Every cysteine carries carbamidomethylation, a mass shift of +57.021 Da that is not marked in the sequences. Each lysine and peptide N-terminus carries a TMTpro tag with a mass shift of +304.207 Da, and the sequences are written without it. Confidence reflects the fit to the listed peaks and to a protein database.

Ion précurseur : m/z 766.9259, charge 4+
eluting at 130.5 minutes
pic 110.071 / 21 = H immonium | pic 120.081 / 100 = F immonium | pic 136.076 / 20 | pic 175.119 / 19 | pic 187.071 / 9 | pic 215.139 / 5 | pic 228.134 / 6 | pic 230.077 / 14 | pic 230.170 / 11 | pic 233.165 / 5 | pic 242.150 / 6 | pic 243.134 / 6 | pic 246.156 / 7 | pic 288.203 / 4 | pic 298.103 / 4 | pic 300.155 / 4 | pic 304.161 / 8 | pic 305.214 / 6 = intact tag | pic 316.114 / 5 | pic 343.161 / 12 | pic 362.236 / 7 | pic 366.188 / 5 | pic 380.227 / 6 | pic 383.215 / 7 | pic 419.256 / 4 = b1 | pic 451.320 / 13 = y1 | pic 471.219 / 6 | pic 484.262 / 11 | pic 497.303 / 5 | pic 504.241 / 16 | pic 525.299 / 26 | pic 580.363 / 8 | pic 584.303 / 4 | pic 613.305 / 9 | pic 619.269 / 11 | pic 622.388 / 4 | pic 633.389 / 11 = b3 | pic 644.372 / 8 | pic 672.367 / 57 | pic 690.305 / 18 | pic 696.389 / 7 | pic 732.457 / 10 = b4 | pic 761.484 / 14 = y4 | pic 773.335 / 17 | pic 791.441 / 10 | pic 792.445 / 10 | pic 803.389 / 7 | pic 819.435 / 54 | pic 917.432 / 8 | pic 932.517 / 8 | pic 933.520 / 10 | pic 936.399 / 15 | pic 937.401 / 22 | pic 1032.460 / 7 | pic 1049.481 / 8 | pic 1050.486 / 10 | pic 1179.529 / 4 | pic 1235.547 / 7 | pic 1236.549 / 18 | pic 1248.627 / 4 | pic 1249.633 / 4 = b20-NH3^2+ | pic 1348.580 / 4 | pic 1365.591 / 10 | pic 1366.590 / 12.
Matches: {"NLTVTETQDAVFTVELTHPNVK": "weak"}
Neutral mass: 3063.674 Da

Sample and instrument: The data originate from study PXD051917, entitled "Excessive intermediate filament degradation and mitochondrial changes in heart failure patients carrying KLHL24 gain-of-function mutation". Sampled organism(s): Homo sapiens. The protease here was trypsin. Spectra from Orbitrap Exploris 480, fragmentation method HCD.